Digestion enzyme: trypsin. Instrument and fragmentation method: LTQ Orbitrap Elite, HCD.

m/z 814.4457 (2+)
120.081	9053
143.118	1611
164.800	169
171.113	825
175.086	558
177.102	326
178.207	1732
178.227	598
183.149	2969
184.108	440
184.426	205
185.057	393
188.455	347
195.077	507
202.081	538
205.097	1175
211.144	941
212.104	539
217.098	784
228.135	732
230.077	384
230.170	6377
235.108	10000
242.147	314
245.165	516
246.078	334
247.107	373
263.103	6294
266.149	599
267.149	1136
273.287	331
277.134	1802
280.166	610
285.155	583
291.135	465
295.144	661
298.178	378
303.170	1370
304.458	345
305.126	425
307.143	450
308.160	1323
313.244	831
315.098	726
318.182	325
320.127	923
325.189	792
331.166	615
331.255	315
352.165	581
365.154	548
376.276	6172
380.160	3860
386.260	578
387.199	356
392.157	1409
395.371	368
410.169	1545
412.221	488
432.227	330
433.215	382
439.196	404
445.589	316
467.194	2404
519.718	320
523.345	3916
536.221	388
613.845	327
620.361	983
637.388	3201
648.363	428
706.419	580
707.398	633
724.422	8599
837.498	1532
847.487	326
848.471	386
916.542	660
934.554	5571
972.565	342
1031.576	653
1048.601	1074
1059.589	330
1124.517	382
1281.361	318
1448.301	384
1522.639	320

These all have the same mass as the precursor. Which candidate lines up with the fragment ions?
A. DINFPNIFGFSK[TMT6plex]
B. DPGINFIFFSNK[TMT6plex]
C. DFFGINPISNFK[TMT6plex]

Option C, DFFGINPISNFK[TMT6plex].

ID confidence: 90%
Ion assignments: 120.081 is F immonium, 143.118 is GI-CO internal, 171.113 is GI internal, 177.102 is FG-CO internal, 183.149 is PI-CO internal, 184.108 is NP-CO internal, 202.081 is SN internal, 205.097 is FG internal, 211.144 is PI internal, 212.104 is NP internal, 228.135 is IN internal, 230.170 is tag ion, 235.108 is a2, 263.103 is b2, 267.149 is FF-CO internal, 280.166 is PIS-H2O internal, 285.155 is GIN internal, 295.144 is FF internal, 298.178 is PIS internal, 318.182 is FGI internal, 325.189 is INP internal, 352.165 is FFG internal, 376.276 is y1, 392.157 is b3-H2O, 410.169 is b3, 412.221 is NPIS internal, 432.227 is FGIN internal, 439.196 is a4, 467.194 is b4, 523.345 is y2, 620.361 is y3-NH3, 637.388 is y3, 706.419 is y4-H2O, 707.398 is y4-NH3, 724.422 is y4, 837.498 is y5, 916.542 is y6-H2O, 934.554 is y6, 1031.576 is y7-NH3, 1048.601 is y7